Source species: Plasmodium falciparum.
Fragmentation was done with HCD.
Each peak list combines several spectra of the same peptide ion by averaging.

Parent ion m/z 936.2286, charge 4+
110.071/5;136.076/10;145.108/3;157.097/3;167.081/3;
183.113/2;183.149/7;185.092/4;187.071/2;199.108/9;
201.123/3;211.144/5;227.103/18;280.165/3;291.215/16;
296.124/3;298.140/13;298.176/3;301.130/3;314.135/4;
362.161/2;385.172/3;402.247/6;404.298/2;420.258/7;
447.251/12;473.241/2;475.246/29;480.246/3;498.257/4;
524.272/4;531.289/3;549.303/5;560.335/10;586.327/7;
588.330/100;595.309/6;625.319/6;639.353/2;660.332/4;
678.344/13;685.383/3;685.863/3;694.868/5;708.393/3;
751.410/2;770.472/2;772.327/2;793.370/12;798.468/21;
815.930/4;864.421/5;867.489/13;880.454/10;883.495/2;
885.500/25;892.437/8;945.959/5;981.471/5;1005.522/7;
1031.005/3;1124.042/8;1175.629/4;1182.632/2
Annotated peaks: b4 at 588.330; b3 at 475.246; b7 at 885.500; b6 at 798.468; int. PE at 227.103; y1 at 291.215; b7-H2O at 867.489; y4 at 678.344; int. PEA at 298.140; a3 at 447.251; y5 at 793.370; imm(Y) at 136.076; a4 at 560.335; int. PE-CO at 199.108; y6 at 892.437; y18^2 at 1124.042; int. LP-CO at 183.149; y7 at 1005.522; y2 at 420.258; y2-H2O at 402.247; int. PISPEA at 595.309; y3 at 549.303; y14^2 at 945.959; y15^2 at 981.471; y13^2 at 864.421; imm(H) at 110.071; int. LP at 211.144; int. SPE at 314.135; int. SP at 185.092; int. PEALS at 498.257; int. PISPE at 524.272; y9 at 1175.629; y4-H2O at 660.332; cleaved tag at 145.108; int. PIS at 298.176; int. IS at 201.123; b5 at 685.383; int. SPEA at 385.172; int. PIS-H2O at 280.165; y16^2 at 1031.005; int. SPE-H2O at 296.124; int. SP-H2O at 167.081; int. SP-CO at 157.097; int. YH at 301.130; y3-H2O at 531.289; b10 at 1182.632; a6 at 770.472; int. IS-H2O at 183.113; b2 at 362.161; int. GE at 187.071
Best match: [+144.1021]-C[+57.0215]GLLPISPEALSLGEVAYHDYHGILVDEEEK[+144.1021] - 99%
Modified residues: an iTRAQ 4-plex tag on the N-terminus, carbamidomethylation on C1 and an iTRAQ 4-plex tag on K31
Elemental formula: C162[13C]6H261N39[15N]2O53S
Stretches of unproven order: C1-G2, P8-A10, L11-L13, G14-E15, H19-H22, G23-I24